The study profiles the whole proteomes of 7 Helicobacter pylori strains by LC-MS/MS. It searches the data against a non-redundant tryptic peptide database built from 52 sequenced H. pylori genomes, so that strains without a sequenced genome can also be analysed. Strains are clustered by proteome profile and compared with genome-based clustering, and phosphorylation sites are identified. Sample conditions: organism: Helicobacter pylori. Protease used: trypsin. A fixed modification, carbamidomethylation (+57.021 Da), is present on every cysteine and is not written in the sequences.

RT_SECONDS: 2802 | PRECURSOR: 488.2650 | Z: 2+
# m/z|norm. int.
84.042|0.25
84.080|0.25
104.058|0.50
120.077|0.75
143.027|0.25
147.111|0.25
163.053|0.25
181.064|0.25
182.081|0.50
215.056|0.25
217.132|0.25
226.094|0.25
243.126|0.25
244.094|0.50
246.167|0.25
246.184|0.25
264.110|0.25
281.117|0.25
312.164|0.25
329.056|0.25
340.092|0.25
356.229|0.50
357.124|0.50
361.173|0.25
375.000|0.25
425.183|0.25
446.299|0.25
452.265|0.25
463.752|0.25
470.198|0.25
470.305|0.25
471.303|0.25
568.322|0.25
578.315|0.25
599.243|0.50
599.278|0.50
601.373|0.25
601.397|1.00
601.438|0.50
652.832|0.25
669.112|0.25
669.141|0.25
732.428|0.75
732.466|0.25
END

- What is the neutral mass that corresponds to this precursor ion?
  The m/z less the proton mass (1.00728), all multiplied by 2, is 974.515 Da.

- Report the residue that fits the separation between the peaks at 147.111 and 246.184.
  The two peaks differ by 99.073; this matches valine (V), residue mass 99.068.

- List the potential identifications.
  ENMLELVK 85%

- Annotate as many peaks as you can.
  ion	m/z
y5	601.397
y6	732.428
b2	244.094
b3-H2O	357.124
b5-H2O	599.243
y1	147.111
y2	246.184
b4-H2O	470.198
y4-H2O	470.305